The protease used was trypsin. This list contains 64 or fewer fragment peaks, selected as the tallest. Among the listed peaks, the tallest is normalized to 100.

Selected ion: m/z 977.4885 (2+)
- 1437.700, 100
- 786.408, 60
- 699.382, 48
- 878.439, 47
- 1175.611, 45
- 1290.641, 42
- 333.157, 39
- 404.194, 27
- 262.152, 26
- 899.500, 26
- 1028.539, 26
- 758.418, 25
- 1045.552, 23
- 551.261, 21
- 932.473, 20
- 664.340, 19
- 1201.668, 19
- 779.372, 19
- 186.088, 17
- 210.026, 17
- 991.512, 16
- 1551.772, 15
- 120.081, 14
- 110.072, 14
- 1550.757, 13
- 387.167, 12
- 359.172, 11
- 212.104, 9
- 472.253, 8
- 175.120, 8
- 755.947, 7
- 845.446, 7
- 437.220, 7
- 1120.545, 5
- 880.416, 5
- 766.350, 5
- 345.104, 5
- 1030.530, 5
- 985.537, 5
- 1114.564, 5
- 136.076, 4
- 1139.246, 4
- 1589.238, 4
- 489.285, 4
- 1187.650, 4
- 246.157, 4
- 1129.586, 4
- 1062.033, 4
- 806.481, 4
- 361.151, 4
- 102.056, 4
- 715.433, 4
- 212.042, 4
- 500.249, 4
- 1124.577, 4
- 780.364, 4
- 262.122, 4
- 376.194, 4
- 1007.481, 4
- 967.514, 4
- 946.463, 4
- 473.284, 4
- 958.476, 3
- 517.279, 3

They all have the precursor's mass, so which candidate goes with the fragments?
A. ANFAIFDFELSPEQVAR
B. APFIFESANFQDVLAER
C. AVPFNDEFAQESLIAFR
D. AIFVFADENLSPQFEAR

Candidate A. Matching b and y ions: 16 for A, 1 for B, 1 for C and 4 for D.

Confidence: very high
Peak annotations:
| m/z | ion |
|---|---|
| 175.120 | y1 |
| 246.157 | y2 |
| 473.284 | y4 |
| 699.382 | y6 |
| 786.408 | y7 |
| 899.500 | y8 |
| 1028.539 | y9 |
| 1175.611 | y10 |
| 1290.641 | y11 |
| 1437.700 | y12 |
| 186.088 | b2 |
| 333.157 | b3 |
| 404.194 | b4 |
| 517.279 | b5 |
| 664.340 | b6 |
| 779.372 | b7 |
| 387.167 | b4-NH3 |
| 500.249 | b5-NH3 |
| 489.285 | a5 |
| 102.056 | imm E |
| 120.081 | imm F |